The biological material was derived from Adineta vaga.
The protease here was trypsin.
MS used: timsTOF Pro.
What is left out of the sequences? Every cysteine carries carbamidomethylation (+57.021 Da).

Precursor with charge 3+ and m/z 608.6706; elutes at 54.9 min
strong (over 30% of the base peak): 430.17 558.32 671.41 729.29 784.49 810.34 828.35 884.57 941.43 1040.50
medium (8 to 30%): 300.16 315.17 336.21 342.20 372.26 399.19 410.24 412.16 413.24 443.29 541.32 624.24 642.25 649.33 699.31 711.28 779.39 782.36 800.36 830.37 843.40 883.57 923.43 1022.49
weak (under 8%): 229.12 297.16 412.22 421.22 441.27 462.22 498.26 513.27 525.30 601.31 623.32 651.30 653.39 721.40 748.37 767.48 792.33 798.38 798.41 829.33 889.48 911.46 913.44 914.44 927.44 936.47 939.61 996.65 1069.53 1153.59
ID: EYHPDSVLVIIDAKPK - 99%
Precursor mass error: +3.9 ppm | Explained intensity: 81% | Backbone bonds with an ion: 10 of 15 | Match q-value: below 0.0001 | Order taken from the database: E1-H3, P4-D5, K14-K16
Interpreted peaks: 372.26 is y3 +KPK | 443.29 is y4 +A | 558.32 is y5 +D | 671.41 is y6 +I | 336.21 is y6^2+ | 784.49 is y7 +I | 883.57 is y8 +V | 996.65 is y9 +L | 430.17 is b3 +EYH | 642.25 is b5 +PD | 729.29 is b6 +S | 828.35 is b7 +V | 941.43 is b8 +L | 1040.50 is b9 +V | 1153.59 is b10 +I | 653.39 is y6-H2O | 412.16 is b3-H2O | 624.24 is b5-H2O | 711.28 is b6-H2O | 810.34 is b7-H2O | 923.43 is b8-H2O | 462.22 is b8-H2O^2+ | 1022.49 is b9-H2O | 800.36 is a7 | 913.44 is a8 | 229.12 is int ID | 300.16 is int IDA | 315.17 is int DAK | 342.20 is int IID | 399.19 is int PDSV | 412.22 is int DAKP | 413.24 is int IIDA | 441.27 is int VIID | 914.44 is a8 isotope